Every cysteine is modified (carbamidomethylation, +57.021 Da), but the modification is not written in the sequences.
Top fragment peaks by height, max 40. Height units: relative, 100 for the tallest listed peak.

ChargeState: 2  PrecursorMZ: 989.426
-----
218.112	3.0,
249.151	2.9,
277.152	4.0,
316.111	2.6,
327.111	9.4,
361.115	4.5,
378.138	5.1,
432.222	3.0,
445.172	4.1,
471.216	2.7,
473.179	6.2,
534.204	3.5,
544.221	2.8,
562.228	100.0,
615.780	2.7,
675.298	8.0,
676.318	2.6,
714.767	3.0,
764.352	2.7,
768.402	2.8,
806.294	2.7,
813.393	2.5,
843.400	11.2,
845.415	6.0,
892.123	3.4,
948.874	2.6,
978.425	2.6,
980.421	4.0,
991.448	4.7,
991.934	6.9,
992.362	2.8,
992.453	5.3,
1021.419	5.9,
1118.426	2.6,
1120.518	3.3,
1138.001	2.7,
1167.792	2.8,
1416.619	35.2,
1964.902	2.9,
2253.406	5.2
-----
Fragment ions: no ion series assigned
Rank 1: unknown
Observed mass: 1976.837 Da

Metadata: In terms of species, the sample is from Mus musculus. Experimental condition: material: sperm from caudal epididymis; time: 8 weeks old; multiplexed genotypes: Tmem232 knockout and wild type. Proteins were proteolysed with trypsin. Instrument of acquisition: timsTOF Pro. Note that fragments of known charge are reported as if singly charged.